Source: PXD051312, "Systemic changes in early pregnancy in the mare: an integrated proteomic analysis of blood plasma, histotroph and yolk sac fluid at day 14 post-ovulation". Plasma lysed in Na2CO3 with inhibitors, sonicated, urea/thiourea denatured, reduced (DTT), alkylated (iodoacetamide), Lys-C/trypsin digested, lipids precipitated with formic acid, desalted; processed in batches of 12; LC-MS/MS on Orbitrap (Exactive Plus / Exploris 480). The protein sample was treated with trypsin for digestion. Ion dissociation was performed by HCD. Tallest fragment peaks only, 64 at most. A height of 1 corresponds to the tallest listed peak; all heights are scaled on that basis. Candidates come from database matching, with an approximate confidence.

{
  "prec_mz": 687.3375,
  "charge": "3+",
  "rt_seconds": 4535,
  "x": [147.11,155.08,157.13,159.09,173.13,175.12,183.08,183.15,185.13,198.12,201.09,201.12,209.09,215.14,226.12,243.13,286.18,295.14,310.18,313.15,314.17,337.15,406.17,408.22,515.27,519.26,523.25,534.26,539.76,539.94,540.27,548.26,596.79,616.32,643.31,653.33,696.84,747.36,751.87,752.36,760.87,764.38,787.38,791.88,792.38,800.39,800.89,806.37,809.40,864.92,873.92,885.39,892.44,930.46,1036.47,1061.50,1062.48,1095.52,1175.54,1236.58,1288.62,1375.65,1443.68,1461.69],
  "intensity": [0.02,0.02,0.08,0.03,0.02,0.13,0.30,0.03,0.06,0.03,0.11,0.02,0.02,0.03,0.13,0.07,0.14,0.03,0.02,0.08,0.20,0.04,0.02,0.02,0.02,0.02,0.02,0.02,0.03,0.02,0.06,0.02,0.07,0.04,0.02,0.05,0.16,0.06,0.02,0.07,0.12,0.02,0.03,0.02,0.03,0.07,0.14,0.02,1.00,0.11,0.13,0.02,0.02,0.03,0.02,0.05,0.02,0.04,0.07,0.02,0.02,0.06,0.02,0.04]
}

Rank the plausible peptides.
- [Acetyl]-SALEPQSINWQMTSNRR (99%)

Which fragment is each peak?
internal-AL-CO: 157.13
Imm-W: 159.09
internal-SI-CO: 173.13
y1: 175.12
b2-H2O: 183.08
internal-AL: 185.13
internal-PQ-CO: 198.12
b2: 201.09
internal-SI: 201.12
internal-LE-CO: 215.14
internal-PQ: 226.12
internal-LE: 243.13
a3: 286.18
internal-PQS-H2O: 295.14
internal-PQS: 313.15
b3: 314.17
y4-NH3: 515.27
y8²⁺: 539.76
b5: 540.27
y9²⁺: 596.79
y5-NH3: 616.32
y10²⁺: 653.33
y11²⁺: 696.84
y6-NH3: 747.36
y12-H2O²⁺: 751.87
y12-NH3²⁺: 752.36
y12²⁺: 760.87
y6: 764.38
y13-H2O²⁺: 800.39
y13-NH3²⁺: 800.89
y13²⁺: 809.40
y14-H2O²⁺: 864.92
y14²⁺: 873.92
y7: 892.44
y15²⁺: 930.46
y8-NH3: 1061.50
y9-NH3: 1175.54
y10-NH3: 1288.62
y11-NH3: 1375.65

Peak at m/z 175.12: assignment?
m/z 175.12: y1, the last residue (R), charge 1+.

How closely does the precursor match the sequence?
Theoretical m/z 687.3375; mass error +0.1 ppm.